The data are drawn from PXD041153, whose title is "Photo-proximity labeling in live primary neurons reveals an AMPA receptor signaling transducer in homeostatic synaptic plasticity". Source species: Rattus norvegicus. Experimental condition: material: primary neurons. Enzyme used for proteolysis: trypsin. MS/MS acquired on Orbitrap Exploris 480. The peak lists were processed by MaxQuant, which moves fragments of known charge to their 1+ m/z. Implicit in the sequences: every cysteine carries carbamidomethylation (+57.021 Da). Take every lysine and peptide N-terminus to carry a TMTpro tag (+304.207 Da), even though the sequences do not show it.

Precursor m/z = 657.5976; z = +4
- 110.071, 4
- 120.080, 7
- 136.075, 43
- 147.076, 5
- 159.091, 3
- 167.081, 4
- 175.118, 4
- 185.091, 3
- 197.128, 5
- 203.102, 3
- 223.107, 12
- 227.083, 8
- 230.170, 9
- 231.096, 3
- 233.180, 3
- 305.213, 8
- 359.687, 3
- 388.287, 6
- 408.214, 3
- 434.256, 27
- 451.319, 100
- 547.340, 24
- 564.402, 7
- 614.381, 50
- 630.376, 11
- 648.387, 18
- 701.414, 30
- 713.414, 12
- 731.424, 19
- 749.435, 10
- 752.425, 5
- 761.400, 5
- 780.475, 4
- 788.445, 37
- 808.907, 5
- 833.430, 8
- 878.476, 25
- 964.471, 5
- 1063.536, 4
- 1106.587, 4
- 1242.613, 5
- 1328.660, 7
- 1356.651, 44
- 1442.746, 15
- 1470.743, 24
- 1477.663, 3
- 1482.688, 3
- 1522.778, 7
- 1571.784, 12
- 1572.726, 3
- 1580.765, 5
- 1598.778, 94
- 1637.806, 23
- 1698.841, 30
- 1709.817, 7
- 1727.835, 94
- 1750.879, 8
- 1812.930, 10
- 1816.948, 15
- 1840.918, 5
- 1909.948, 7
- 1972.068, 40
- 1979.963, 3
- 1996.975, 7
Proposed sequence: no peptide assigned
Precursor neutral mass: 2626.361 Da